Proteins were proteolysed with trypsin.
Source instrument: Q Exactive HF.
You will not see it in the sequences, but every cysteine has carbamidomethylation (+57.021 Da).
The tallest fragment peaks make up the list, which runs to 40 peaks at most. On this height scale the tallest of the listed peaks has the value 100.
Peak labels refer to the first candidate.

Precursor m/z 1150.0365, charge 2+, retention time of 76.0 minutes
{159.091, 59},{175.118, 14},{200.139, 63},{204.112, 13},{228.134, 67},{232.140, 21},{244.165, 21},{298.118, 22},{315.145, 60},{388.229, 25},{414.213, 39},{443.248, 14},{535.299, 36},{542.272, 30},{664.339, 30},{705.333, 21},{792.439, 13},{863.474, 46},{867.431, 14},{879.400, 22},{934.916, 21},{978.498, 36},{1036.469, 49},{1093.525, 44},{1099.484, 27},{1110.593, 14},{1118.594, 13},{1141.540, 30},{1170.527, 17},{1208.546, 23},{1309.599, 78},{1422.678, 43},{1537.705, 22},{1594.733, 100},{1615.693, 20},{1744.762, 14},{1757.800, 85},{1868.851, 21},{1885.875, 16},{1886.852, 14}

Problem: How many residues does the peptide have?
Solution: Length: 20 residues.

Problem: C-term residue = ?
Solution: R, that is, arginine.

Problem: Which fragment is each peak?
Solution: 159.091 -> imm. W | 175.118 -> y1 | 200.139 -> a2 | 228.134 -> b2 | 232.140 -> y2 | 315.145 -> internal WQ | 388.229 -> y4 | 414.213 -> b3 | 535.299 -> y5 | 542.272 -> b4 | 664.339 -> y6 | 705.333 -> b5 | 792.439 -> y7 | 863.474 -> y8 | 879.400 -> y16^2 | 934.916 -> y17-NH3^2 | 978.498 -> y9 | 1036.469 -> y18^2 | 1093.525 -> y10 | 1208.546 -> y11 | 1309.599 -> y12 | 1422.678 -> y13 | 1537.705 -> y14 | 1594.733 -> y15 | 1757.800 -> y16

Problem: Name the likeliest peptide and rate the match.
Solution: NIWQYGDITDDDAKEFGVGR (confidence 0.99)